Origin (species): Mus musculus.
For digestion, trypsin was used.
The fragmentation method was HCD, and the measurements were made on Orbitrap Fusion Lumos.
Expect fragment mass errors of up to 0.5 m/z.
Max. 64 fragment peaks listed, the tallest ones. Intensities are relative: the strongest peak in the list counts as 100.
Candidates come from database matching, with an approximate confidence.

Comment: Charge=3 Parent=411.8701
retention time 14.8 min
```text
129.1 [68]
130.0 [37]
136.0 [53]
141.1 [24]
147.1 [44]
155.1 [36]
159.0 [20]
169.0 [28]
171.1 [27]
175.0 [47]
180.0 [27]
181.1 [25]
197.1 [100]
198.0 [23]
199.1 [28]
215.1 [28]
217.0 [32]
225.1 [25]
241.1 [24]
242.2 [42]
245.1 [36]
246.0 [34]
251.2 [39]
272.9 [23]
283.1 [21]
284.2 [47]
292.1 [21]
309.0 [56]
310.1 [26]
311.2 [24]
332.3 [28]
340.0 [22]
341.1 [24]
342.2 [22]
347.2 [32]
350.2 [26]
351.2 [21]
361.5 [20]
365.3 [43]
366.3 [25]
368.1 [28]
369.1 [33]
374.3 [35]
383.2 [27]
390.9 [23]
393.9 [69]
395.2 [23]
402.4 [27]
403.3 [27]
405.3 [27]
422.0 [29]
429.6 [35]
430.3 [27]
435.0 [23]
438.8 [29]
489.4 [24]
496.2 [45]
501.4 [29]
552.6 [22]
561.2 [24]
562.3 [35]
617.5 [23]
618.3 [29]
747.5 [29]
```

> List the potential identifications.
1. ELDEEESVRK (confidence 99%)

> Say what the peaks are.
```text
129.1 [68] [y1-H2O]
130.0 [37] [none]
136.0 [53] [none]
141.1 [24] [none]
147.1 [44] [y1]
155.1 [36] [none]
159.0 [20] [none]
169.0 [28] [none]
171.1 [27] [none]
175.0 [47] [none]
180.0 [27] [none]
181.1 [25] [none]
197.1 [100] [none]
198.0 [23] [none]
199.1 [28] [none]
215.1 [28] [a2]
217.0 [32] [none]
225.1 [25] [b2-H2O]
241.1 [24] [none]
242.2 [42] [none]
245.1 [36] [none]
246.0 [34] [none]
251.2 [39] [none]
272.9 [23] [none]
283.1 [21] [none]
284.2 [47] [none]
292.1 [21] [none]
309.0 [56] [b5 2+]
310.1 [26] [none]
311.2 [24] [none]
332.3 [28] [none]
340.0 [22] [b3-H2O]
341.1 [24] [none]
342.2 [22] [none]
347.2 [32] [none]
350.2 [26] [none]
351.2 [21] [none]
361.5 [20] [none]
365.3 [43] [none]
366.3 [25] [none]
368.1 [28] [none]
369.1 [33] [y9 3+]
374.3 [35] [y6 2+]
383.2 [27] [none]
390.9 [23] [none]
393.9 [69] [none]
395.2 [23] [none]
402.4 [27] [y3]
403.3 [27] [none]
405.3 [27] [none]
422.0 [29] [none]
429.6 [35] [none]
430.3 [27] [none]
435.0 [23] [none]
438.8 [29] [y7 2+]
489.4 [24] [y4]
496.2 [45] [y8 2+]
501.4 [29] [none]
552.6 [22] [none]
561.2 [24] [none]
562.3 [35] [none]
617.5 [23] [none]
618.3 [29] [y5]
747.5 [29] [y6]
```

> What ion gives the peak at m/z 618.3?
Identity of m/z 618.3: y5 - the last 5 residues (ESVRK), charge 1+.

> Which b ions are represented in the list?
b5.

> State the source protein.
KIF-binding protein (Kifbp, Q6ZPU9), residues 347 to 356.

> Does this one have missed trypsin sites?
1 altogether: after R9.